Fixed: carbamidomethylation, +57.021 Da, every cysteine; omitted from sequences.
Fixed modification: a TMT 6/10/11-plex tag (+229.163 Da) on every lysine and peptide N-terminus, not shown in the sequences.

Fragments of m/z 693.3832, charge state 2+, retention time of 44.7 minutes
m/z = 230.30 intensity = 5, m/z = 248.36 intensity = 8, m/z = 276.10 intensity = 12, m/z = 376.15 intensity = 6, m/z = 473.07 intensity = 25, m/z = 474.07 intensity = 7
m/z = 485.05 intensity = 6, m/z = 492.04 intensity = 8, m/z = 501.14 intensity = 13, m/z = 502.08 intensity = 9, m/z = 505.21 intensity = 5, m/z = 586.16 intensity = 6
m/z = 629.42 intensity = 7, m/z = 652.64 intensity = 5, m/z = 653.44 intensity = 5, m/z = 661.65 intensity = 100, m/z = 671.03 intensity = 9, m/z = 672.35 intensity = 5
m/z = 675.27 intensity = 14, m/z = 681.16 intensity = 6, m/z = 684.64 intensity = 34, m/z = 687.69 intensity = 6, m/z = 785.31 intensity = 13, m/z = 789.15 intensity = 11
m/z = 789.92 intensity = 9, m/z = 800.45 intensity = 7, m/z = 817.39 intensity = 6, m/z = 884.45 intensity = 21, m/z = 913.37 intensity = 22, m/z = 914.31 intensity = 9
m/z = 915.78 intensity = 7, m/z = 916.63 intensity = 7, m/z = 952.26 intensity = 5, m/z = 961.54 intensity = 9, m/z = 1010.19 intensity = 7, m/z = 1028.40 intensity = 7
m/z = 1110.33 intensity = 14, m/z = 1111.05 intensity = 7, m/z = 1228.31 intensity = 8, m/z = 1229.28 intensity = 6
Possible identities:
1. QDIAQVPETR [0.98]
Chemical formula: C56[13C]4H101N16[15N]O20
Calculated mass: 1384.7513 Da
Bond coverage: 6 of 9
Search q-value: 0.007
From protein: Zinc finger protein 655 (Znf655, Q9CZP3)
Taxon: Mus musculus
Observed mass: 1384.752 Da
Ion assignments: 276.10 y2, 473.07 b2, 474.07 b2 13C, 485.05 y4-NH3, 586.16 b3, 629.42 a4, 684.64 precursor-H2O^2+, 785.31 b5, 800.45 y7, 884.45 b6, 913.37 y8, 914.31 y8 13C, 1028.40 y9, 1110.33 b8

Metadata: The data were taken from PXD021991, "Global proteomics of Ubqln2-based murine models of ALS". The study's record names Homo sapiens and Mus musculus. Sample details: material: hippocampus; tmt channels: Ubqln2 knockout and wild type littermates mixed; method: TMT10-plex SPS-MS3, Orbitrap Fusion; fraction: 7. The digest was prepared with trypsin. The data were collected using CID fragmentation. Fragment m/z values are accurate only to about 0.5.